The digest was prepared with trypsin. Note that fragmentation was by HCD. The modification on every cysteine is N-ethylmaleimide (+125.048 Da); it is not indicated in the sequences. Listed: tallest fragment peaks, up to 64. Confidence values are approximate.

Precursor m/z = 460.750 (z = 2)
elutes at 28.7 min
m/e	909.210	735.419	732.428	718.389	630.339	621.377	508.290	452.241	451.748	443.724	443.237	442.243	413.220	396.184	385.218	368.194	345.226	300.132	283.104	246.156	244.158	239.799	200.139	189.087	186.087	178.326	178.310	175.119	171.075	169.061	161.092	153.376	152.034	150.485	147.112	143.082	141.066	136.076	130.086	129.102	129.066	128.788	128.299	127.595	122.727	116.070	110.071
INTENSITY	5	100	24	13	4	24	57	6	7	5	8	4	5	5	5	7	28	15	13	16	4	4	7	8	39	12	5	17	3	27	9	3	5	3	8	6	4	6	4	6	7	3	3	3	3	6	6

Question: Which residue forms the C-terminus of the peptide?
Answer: Arginine, written R.

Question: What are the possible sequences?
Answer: GQNLYVAR
Est. probability: 0.99
Close rivals: nothing close

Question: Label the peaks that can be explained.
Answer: 136.08 (immonium Y), 169.06 (b2-NH3), 175.12 (y1), 186.09 (b2), 246.16 (y2), 283.10 (b3-NH3), 300.13 (b3), 345.23 (y3), 385.22 (a4), 396.18 (b4-NH3), 413.22 (b4), 451.75 (parent-H2O(2+)), 452.24 (parent-NH3(2+)), 508.29 (y4), 621.38 (y5), 718.39 (y6-NH3), 735.42 (y6)

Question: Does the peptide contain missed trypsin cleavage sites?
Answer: Zero.

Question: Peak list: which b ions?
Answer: b2, b3 and b4.

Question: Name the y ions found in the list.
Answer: y1, y2, y3, y4, y5 and y6.

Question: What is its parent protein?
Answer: Polyadenylate-binding protein (Rt10032_c11g4645, A0A511KJR3, Rhodotorula toruloides), residues 321 to 328; it is shared, with other genes numbering 3.